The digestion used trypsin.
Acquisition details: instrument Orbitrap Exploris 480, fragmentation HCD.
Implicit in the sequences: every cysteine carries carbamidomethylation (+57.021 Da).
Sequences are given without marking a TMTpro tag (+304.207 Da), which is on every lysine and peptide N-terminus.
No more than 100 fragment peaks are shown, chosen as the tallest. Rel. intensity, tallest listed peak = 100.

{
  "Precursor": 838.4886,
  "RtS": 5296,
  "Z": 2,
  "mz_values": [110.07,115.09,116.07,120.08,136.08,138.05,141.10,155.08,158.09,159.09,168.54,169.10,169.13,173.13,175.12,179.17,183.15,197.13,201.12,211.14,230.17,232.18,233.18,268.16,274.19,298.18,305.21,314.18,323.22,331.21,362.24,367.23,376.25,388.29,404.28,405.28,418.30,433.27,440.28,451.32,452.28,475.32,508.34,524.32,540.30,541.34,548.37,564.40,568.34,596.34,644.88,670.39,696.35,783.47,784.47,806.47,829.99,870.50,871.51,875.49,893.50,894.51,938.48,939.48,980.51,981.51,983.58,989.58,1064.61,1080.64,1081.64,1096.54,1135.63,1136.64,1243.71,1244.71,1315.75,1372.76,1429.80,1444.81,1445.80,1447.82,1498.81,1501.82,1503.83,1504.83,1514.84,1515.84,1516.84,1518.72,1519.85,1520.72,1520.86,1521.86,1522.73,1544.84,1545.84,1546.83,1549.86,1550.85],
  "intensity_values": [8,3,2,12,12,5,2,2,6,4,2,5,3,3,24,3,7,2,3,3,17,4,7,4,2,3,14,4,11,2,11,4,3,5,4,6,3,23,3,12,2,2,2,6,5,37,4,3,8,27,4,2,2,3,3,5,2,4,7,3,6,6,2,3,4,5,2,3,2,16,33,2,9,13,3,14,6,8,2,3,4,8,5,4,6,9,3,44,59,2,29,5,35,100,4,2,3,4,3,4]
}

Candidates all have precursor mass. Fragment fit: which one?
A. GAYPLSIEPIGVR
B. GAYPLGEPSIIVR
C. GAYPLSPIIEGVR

A; GAYPLSIEPIGVR. b and y ions that find a matching peak: 16 for A, 10 for B and 13 for C.

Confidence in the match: very strong
Fragment assignments: 136.08 is Imm-Y | 158.09 is y1-NH3 | 175.12 is y1 | 268.16 is int(PIG) | 274.19 is y2 | 298.18 is int(PLS) | 305.21 is whole tag | 314.18 is y3-NH3 | 331.21 is y3 | 362.24 is b1 | 367.23 is int(PIGV) | 405.28 is a2 | 433.27 is b2 | 524.32 is y5-NH3 | 540.30 is int(PLSIE) | 541.34 is y5 | 568.34 is a3 | 596.34 is b3 | 670.39 is y6 | 783.47 is y7 | 806.47 is b5 | 870.50 is y8 | 875.49 is b6-H2O | 893.50 is b6 | 894.51 is b6 isotope | 983.58 is y9 | 1080.64 is y10 | 1135.63 is b8 | 1243.71 is y11